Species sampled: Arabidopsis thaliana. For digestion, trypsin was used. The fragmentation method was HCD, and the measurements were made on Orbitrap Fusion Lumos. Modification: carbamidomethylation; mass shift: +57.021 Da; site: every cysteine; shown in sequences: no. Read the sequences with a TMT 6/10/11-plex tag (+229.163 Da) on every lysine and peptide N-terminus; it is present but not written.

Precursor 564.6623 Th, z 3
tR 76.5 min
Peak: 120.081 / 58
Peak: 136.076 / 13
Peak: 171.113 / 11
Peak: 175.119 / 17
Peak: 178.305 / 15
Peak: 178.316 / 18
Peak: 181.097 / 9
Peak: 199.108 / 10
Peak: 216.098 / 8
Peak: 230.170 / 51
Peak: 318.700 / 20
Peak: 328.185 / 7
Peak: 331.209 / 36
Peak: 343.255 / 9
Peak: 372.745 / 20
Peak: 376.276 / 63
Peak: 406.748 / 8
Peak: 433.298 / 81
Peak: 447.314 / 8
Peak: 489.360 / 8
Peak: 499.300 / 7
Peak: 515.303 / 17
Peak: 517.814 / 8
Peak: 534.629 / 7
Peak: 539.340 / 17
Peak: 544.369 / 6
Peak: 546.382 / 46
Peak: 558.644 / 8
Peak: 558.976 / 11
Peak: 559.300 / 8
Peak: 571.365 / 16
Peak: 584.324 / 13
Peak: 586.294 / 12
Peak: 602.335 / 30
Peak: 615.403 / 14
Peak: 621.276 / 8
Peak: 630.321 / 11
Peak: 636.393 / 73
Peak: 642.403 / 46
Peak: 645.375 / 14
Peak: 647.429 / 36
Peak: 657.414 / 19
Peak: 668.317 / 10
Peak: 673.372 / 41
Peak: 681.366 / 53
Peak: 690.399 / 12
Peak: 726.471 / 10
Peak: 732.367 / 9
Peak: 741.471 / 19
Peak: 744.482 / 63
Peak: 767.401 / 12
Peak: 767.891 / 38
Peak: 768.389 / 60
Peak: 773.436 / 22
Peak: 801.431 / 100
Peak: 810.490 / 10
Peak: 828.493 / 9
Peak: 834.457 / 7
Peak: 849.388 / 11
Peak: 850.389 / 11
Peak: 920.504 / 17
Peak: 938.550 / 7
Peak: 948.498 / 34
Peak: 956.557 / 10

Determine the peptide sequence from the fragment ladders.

Converting the precursor at m/z 564.6623 (3+) to neutral mass gives 1690.965 Da.

y ions in order from the C-terminus, measured from water plus a proton (19.018):
y1 376.276: +357.258 = K(+229.16)
y2 433.298: +57.022 = G
y3 546.382: +113.084 = L/I
y4 647.429: +101.047 = T
y5 744.482: +97.053 = P
Difference between MH+ and the last y ion: 947.49 = a gap that this step does not resolve

Reading the b ions from the N-terminus, with a proton (1.007) as the start:
b1 343.255: +342.248 = L/I with the terminal +229.16
b3 515.303: +172.048 = maybe D + G; order not shown
b4 602.335: +87.032 = S
b5 673.372: +71.037 = A
b6 801.431: +128.059 = Q
b7 948.498: +147.067 = F

Together the steps give L<172.048>SAQFPTLGK, with each open stretch written as its mass. Mass does not tell L from I, so L stands for either.

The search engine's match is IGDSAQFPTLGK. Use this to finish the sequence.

GD accounts for the 172.048 gap (calc. 172.048).
The whole peptide comes to 1690.966 Da, against 1690.965 measured.

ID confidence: 99%
Fragment annotation: imm(F) 120.081, internal LG 171.113, internal PT-18 181.097, internal PT 199.108, intact tag 230.170, b1 343.255, y5^2 372.745, y1 376.276, y2 433.298, b3 515.303, y3 546.382, b4-18 584.324, b4 602.335, a5 645.375, y4 647.429, b5 673.372, y5-18 726.471, y5 744.482, a6 773.436, b6 801.431, a7 920.504, b7 948.498